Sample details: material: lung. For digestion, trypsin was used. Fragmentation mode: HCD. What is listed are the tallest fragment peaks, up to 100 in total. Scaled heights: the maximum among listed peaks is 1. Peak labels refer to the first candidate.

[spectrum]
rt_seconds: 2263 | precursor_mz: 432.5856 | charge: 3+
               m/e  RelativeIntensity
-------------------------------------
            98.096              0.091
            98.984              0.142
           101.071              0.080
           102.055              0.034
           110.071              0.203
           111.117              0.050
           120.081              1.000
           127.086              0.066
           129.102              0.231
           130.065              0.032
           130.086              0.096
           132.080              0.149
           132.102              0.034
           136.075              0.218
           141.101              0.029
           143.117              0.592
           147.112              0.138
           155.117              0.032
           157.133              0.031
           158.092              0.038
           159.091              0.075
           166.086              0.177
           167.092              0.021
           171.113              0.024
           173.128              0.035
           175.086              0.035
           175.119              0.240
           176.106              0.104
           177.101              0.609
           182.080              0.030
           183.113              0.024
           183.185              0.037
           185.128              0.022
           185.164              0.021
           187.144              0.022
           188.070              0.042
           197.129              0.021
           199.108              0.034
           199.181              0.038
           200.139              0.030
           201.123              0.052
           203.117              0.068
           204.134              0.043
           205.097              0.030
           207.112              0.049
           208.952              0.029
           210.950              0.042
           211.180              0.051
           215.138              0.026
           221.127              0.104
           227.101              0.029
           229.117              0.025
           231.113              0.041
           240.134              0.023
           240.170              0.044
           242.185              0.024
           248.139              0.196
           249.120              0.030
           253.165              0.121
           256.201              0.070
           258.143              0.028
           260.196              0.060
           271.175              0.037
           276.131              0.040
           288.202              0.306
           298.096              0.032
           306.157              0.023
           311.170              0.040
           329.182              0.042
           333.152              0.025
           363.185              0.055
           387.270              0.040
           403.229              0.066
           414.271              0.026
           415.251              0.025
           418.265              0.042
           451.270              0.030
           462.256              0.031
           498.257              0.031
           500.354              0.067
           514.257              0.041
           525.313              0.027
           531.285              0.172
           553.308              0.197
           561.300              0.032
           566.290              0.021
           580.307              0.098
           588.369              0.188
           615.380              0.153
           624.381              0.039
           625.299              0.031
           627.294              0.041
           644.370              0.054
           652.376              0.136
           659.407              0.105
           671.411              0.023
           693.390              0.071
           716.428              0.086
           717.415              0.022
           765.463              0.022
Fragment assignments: 175.119 y1 +R; 288.202 y2 +L; 403.229 y3 +D; 531.285 y4 +Q; 644.370 y5 +L; 553.308 b4; 652.376 b5 +V; 765.463 b6 +L; 158.092 y1-NH3; 271.175 y2-NH3; 514.257 y4-NH3; 253.165 b2-NH3; 127.086 b2-NH3++; 525.313 a4; 624.381 a5; 101.071 immonium Q
Call: LRPE(cam)VLQDLR
Confidence: outside chance, 35%
Alternative assignments: (cam)-LRPEVLQDLR (outside chance, 20%); something unlisted (uncertain, 45%)
The site of the modification is ambiguous.